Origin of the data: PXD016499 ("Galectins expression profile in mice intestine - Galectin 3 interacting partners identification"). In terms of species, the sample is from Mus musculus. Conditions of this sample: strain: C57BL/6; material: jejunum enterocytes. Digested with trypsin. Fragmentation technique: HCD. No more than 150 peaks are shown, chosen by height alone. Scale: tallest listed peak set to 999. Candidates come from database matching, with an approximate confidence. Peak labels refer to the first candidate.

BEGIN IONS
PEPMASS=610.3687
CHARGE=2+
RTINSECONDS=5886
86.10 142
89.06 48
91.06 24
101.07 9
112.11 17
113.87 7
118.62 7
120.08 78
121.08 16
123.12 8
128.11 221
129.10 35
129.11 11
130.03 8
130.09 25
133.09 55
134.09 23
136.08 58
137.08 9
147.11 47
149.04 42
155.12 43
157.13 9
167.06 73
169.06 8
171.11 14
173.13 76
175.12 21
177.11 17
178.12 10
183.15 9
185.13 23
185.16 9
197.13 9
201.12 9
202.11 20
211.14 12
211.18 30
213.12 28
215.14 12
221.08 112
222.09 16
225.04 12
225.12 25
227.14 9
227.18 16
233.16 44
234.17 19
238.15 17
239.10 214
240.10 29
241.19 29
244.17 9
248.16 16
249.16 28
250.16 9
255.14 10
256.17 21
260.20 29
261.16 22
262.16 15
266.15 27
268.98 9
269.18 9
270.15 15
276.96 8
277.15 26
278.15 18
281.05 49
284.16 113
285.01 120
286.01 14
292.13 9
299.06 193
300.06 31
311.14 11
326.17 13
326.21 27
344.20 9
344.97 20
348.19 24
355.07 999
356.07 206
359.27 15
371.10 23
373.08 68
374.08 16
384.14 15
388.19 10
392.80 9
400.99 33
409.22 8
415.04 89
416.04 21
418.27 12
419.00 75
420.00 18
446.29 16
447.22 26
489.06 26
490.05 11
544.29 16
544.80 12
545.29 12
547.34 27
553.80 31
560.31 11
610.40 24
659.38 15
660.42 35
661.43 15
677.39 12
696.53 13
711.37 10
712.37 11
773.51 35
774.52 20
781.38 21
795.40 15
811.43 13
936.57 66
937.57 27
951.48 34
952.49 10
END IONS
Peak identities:
y1 +K: 147.11
y2 +L: 260.20
y3 +V: 359.27
y4 +S: 446.29
y5 +T: 547.34
y6 +I: 660.42
y7 +I: 773.51
y8 +Y: 936.57
b2 +(ac)-LQ: 284.16
b3 +Y: 447.22
b4 +I: 560.31
y1-H2O: 129.10
y1-NH3: 130.09
b2-H2O: 266.15
a1: 128.11
a2: 256.17
imm. L/I: 86.10
imm. Q: 101.07
imm. Y: 136.08
a1 M+1: 129.11
imm. Y M+1: 137.08
y6 M+1: 661.43
y7 M+1: 774.52
y8 M+1: 937.57
Sequences that fit:
* (ac)-LQYIITSVLK, probability 0.75
Observed mass: 1218.723 Da